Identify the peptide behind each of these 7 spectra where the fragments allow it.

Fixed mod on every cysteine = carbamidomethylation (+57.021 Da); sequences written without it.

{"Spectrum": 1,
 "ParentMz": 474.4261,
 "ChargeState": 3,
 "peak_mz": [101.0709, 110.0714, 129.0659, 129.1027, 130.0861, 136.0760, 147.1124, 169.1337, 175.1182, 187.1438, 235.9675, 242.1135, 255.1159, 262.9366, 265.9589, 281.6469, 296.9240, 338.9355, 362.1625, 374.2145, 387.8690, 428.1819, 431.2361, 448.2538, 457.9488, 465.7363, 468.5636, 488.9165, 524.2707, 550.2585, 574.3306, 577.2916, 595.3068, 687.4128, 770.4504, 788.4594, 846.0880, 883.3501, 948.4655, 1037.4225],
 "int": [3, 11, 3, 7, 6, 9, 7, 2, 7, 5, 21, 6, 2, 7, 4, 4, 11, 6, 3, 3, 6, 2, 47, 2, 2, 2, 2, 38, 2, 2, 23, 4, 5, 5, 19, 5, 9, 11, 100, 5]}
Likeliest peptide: no peptide assigned

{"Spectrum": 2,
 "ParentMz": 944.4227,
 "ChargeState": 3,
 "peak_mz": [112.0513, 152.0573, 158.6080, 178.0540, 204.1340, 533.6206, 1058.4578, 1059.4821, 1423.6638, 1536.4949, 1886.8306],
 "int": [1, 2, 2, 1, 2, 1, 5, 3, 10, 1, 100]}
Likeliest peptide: unidentified

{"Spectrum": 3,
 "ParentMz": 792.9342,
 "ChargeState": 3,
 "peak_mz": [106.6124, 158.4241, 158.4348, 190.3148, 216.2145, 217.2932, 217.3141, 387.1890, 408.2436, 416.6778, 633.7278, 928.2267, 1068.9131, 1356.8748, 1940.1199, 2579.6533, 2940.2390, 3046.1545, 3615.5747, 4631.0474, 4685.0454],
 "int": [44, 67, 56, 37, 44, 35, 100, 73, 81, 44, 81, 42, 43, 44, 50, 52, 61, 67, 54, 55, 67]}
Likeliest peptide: not identified

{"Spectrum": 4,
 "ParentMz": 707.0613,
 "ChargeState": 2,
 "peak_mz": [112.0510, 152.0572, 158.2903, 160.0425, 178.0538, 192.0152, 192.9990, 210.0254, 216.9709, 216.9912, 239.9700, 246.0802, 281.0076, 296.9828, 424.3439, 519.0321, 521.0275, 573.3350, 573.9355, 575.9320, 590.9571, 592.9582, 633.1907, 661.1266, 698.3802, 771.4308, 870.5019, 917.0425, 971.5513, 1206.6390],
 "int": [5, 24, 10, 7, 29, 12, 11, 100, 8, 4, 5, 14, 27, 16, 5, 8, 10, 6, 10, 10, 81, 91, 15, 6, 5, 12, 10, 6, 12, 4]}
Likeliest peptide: no confident match

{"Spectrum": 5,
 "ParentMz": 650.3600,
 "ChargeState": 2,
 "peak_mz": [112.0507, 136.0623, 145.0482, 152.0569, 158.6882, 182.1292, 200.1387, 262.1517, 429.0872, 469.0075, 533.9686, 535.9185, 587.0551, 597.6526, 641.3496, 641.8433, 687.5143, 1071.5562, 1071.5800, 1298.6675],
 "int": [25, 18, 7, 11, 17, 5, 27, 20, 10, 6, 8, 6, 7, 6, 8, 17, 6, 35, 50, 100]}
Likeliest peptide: not identified

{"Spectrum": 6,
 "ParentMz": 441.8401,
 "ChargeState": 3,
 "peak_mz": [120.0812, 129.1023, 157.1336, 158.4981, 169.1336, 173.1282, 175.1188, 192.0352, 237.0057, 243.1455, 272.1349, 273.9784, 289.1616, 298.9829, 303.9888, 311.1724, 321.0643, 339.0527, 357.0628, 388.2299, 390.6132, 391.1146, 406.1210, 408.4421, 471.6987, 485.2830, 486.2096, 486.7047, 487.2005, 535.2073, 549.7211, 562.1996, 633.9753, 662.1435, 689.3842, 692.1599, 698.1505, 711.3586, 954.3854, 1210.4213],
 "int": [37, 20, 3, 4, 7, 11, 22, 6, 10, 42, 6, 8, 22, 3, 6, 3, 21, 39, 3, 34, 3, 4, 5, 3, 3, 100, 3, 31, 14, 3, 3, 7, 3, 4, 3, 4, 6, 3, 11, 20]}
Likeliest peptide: no confident match

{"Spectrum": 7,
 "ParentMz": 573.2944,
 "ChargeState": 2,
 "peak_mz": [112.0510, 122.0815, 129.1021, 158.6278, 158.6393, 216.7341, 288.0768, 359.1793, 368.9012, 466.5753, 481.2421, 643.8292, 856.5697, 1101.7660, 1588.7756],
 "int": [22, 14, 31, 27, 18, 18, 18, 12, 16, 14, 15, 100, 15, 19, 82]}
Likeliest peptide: no confident match

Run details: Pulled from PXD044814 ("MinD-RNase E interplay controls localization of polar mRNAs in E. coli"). Biological source: Escherichia coli. The digestion used trypsin. MS instrument: Q Exactive Plus. Fragments with a clear isotope pattern were recalculated as singly charged ions.